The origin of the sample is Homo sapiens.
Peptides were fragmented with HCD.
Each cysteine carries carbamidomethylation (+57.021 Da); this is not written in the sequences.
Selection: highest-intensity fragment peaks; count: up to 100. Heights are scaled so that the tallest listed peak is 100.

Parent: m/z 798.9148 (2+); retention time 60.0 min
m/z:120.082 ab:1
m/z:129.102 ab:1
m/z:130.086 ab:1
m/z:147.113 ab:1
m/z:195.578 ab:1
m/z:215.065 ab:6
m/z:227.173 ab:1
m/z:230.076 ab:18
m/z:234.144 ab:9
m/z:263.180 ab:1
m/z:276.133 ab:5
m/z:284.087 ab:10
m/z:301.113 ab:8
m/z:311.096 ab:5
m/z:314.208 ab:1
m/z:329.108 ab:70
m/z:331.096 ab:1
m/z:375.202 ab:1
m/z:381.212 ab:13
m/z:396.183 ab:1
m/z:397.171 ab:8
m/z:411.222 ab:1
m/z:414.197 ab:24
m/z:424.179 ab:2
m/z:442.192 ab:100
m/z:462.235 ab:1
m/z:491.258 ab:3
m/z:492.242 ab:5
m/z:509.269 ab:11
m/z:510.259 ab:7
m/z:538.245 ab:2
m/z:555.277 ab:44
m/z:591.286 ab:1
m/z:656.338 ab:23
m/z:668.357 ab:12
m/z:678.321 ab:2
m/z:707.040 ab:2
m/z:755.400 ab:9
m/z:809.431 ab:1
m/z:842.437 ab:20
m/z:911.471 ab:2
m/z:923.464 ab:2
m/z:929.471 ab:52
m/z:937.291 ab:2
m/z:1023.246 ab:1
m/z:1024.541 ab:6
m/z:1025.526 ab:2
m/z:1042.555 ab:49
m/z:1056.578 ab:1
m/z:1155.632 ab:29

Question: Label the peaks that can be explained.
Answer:
442.192  b4
329.108  b3
929.471  y8
1042.555  y9
555.277  b5
1155.632  y10
414.197  a4
656.338  y5
230.076  internal DN
381.212  y3
668.357  b6
509.269  y4
234.144  y2
301.113  a3
1024.541  y9-H2O
215.065  b2
492.242  y4-NH3
276.133  internal FQ
311.096  b3-H2O
491.258  y4-H2O
538.245  b5-NH3
1025.526  y9-NH3
424.179  b4-H2O
147.113  y1
462.235  internal SVFQ
129.102  y1-H2O
375.202  internal VFQ
227.173  internal LL
130.086  y1-NH3
314.208  internal LLS
120.082  imm F

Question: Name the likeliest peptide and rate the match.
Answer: (ac)-GDNLLLSSVFQFSK [near certain]

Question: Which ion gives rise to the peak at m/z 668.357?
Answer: m/z 668.357, ion b6, the first 6 residues (GDNLLL), charge 1+.

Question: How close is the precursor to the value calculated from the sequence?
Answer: Against the calculated m/z of 798.9170, the error is -2.8 ppm.

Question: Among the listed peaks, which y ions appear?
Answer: y1, y2, y3, y4, y5, y8, y9 and y10.

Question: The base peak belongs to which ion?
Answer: Identity of m/z 442.192: b4 - the first 4 residues (GDNL), charge 1+.